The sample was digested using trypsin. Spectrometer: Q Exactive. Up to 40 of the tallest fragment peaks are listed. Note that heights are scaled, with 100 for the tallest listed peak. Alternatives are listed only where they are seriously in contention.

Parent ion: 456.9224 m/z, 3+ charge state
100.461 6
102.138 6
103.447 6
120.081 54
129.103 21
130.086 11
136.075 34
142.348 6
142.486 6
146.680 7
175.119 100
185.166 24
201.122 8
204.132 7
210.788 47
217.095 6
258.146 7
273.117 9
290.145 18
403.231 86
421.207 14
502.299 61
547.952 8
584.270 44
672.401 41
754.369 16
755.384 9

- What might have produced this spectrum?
  KEYYIGLVLDR
Chance of being right: 0.99
Close rivals: none found

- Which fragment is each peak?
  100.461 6 [?]
102.138 6 [?]
103.447 6 [?]
120.081 54 [?]
129.103 21 [?]
130.086 11 [?]
136.075 34 [imm Y]
142.348 6 [?]
142.486 6 [?]
146.680 7 [?]
175.119 100 [y1]
185.166 24 [?]
201.122 8 [?]
204.132 7 [?]
210.788 47 [?]
217.095 6 [?]
258.146 7 [b2]
273.117 9 [y2-NH3]
290.145 18 [y2]
403.231 86 [y3]
421.207 14 [b3]
502.299 61 [y4]
547.952 8 [?]
584.270 44 [b4]
672.401 41 [y6]
754.369 16 [b6]
755.384 9 [?]

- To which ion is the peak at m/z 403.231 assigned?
  m/z 403.231 is y3: the last 3 residues (LDR), charge 1+.

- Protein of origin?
  Succinate--CoA ligase [ADP-forming] subunit beta (sucC, P80886), residues 106 to 116.